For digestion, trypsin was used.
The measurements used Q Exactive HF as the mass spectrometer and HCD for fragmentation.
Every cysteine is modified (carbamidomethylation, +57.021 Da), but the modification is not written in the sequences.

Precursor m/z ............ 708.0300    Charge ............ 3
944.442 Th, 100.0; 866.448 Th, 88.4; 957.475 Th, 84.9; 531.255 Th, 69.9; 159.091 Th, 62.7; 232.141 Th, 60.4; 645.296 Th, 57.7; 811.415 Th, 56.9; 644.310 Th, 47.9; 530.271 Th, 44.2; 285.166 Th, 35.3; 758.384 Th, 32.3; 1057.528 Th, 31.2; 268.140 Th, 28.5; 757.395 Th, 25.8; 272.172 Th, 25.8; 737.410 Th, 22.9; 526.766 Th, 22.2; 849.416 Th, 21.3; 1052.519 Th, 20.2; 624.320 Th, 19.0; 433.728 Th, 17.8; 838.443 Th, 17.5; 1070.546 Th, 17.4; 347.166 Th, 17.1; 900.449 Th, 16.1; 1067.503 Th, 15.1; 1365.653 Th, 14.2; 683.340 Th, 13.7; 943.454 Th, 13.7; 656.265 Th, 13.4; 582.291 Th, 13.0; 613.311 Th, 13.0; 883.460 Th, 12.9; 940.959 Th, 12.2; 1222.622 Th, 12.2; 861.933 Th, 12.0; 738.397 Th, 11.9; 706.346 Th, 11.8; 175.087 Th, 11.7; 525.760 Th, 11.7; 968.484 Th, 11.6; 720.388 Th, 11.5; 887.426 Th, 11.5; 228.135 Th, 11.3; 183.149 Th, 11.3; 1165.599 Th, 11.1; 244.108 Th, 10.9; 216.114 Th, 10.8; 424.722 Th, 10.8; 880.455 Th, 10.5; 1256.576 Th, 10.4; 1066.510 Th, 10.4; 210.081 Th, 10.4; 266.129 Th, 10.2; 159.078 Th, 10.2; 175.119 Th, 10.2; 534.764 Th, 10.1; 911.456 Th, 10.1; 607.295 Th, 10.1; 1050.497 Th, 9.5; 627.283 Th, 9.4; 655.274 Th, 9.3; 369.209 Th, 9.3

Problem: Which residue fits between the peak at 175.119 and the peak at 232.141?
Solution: That is a gap of 57.022, so it matches glycine (G) (residue mass 57.021).

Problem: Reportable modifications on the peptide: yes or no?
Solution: Yes (methylation on E12).

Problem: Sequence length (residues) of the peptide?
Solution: Peptide length = 19 residues.

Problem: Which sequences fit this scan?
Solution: QRPGQGLEWIGE(me)INPSNGR, 0.90

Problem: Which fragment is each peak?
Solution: 175.119: y1, 232.141: y2, 530.271: y5, 644.310: y6, 757.395: y7, 900.449: y8, 957.475: y9, 1070.546: y10, 613.311: y17^3, 285.166: b2, 624.320: b6, 737.410: b7, 369.209: b7^2, 866.448: b8, 433.728: b8^2, 1052.519: b9, 526.766: b9^2, 1165.599: b10, 1222.622: b11, 683.340: b12^2, 627.283: y6-NH3, 861.933: y16-H2O^2, 268.140: b2-NH3, 607.295: b6-NH3, 720.388: b7-NH3, 849.416: b8-NH3, 424.722: b8-H2O^2, 880.455: b16-NH3^2, 228.135: int(IN), 582.291: int(PGQGLE), 159.091: imm. W